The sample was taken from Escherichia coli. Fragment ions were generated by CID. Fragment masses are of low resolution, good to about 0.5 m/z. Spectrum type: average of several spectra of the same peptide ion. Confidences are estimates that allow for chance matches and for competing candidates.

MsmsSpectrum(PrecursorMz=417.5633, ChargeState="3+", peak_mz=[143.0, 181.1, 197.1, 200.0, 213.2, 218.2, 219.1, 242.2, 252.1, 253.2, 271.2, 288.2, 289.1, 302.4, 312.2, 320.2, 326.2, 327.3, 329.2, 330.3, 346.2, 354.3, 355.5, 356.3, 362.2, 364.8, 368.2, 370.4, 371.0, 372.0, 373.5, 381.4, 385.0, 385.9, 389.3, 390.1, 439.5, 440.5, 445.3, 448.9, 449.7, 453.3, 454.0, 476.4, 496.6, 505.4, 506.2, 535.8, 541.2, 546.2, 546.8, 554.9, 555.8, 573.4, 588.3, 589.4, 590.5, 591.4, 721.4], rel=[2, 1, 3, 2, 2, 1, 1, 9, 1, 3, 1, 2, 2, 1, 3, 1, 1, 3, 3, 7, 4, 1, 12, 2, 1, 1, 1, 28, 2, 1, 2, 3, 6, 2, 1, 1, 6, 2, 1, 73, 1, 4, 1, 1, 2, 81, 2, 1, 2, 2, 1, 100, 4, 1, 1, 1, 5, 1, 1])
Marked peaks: y4 346.2; y8++ 448.9; y9++ +L 505.4; y10++ +V 554.9; y10+++ 370.4; y11++ +A 590.5; b2 +AA 143.0; b3 +V 242.2; b8++ 453.3; y4-NH3 329.2; a4 327.3; b4 or y7++ 355.5
Sequence: AAVLWHQVGGGR (prob. 0.99)
PTMs: none | Calculated monoisotopic mass: 1249.6680 Da | Cleavages seen: 5 of 11 | Protein's organism: Escherichia coli | Residues the ladder does not order: W5-V8, G9-R12